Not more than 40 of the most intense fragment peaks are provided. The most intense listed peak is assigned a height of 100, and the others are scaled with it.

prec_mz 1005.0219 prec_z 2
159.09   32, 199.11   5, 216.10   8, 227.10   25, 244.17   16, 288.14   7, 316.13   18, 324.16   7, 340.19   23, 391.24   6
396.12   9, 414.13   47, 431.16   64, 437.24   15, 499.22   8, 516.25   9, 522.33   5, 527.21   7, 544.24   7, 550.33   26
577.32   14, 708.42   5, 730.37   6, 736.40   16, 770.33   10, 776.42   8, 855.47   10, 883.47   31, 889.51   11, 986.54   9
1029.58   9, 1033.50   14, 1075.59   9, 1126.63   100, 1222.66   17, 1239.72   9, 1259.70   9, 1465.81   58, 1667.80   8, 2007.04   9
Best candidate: WEDLPELPPELIWFPK - 99%
Intensity explained: 67%; Bonds covered: 9 of 15; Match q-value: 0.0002; Protein: Squalene--hopene cyclase (shc1, A0ABY3YUN0); Organism: Streptomyces rimosus; Observed mass: 2008.029 Da; Stretches of unproven order: W1-E2, P5-E6, P9-I12, P15-K16
Peak identities:
imm W: 159.09
int(PE-CO): 199.11
int(PE): 227.10
y2: 244.17
a2: 288.14
b2: 316.13
int(PPE): 324.16
int(LPE): 340.19
y3: 391.24
b3: 431.16
int(PELP): 437.24
a4: 516.25
b4: 544.24
int(PPELI): 550.33
y4: 577.32
int(PPELIW): 736.40
b6: 770.33
y8: 1029.58
y9: 1126.63
y10: 1239.72
y12: 1465.81

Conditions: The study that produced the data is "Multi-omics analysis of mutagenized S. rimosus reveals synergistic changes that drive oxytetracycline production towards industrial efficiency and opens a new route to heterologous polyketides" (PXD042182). The biological source of the sample is Streptomyces rimosus subsp. rimosus. Experimental condition: material: cells. Protease for the digest: trypsin. Recorded on Q Exactive HF. Where isotope peaks gave a fragment's charge, it was converted to its singly charged m/z.